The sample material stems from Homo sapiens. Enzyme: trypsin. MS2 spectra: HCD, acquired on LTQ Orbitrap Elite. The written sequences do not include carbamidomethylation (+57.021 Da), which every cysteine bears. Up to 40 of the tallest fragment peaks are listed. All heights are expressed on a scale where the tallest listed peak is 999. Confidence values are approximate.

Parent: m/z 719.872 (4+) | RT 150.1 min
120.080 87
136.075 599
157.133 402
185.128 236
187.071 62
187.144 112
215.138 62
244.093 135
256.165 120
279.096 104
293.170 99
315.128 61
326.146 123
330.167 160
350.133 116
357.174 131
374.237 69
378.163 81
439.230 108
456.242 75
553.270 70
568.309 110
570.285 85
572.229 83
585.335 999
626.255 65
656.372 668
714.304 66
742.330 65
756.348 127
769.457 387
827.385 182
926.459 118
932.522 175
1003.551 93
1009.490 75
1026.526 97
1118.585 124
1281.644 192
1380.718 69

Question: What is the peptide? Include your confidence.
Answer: AIAANEADAVTLDAGLVYDAYLAPNNLK (prob. 99%)

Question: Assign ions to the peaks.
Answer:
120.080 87 ?
136.075 599 immonium Y
157.133 402 a2
185.128 236 b2
187.071 62 int AD
187.144 112 int TL-CO
215.138 62 int TL
244.093 135 int NE
256.165 120 b3
279.096 104 int YD
293.170 99 y5²⁺
315.128 61 int ANE
326.146 123 int PNN
330.167 160 int TLD
350.133 116 int YDA
357.174 131 int ADAV
374.237 69 y3
378.163 81 int VYD
439.230 108 int PNNL
456.242 75 ?
553.270 70 b6-NH3
568.309 110 y5-NH3
570.285 85 b6
572.229 83 ?
585.335 999 y5
626.255 65 ?
656.372 668 y6
714.304 66 ?
742.330 65 ?
756.348 127 b8
769.457 387 y7
827.385 182 b9
926.459 118 b10
932.522 175 y8
1003.551 93 y9
1009.490 75 b11-H2O
1026.526 97 ?
1118.585 124 y10
1281.644 192 y11
1380.718 69 y12

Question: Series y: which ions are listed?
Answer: y3, y5, y6, y7, y8, y9, y10, y11 and y12.